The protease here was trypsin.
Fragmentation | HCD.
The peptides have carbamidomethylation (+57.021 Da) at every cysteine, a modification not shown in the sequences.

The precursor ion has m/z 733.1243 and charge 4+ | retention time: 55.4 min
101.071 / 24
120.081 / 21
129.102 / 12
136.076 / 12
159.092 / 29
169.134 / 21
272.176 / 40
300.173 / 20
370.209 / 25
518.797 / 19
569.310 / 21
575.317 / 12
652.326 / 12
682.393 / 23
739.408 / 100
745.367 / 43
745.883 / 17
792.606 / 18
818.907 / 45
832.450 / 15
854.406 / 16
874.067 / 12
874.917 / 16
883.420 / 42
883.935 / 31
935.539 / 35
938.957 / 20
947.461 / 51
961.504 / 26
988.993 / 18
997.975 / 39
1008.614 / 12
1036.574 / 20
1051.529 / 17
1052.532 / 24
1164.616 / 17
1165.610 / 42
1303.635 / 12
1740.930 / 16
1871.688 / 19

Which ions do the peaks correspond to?
101.07 -> imm. Q; 120.08 -> imm. F; 159.09 -> imm. W; 370.21 -> b6^2+; 518.80 -> b9^2+; 569.31 -> b4; 575.32 -> y5; 652.33 -> y11^2+; 682.39 -> b5; 739.41 -> b6; 745.37 -> y12^2+; 818.91 -> y13^2+; 832.45 -> y7; 874.92 -> y14-17^2+; 883.42 -> y14^2+; 935.54 -> b8; 938.96 -> y15-17^2+; 947.46 -> y15^2+; 961.50 -> y8; 997.98 -> y16^2+; 1036.57 -> b9; 1164.62 -> b10; 1303.64 -> y11

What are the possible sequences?
(ac)-LREQLGPVTQEFWDNLEKETEGLR
Confidence: almost certain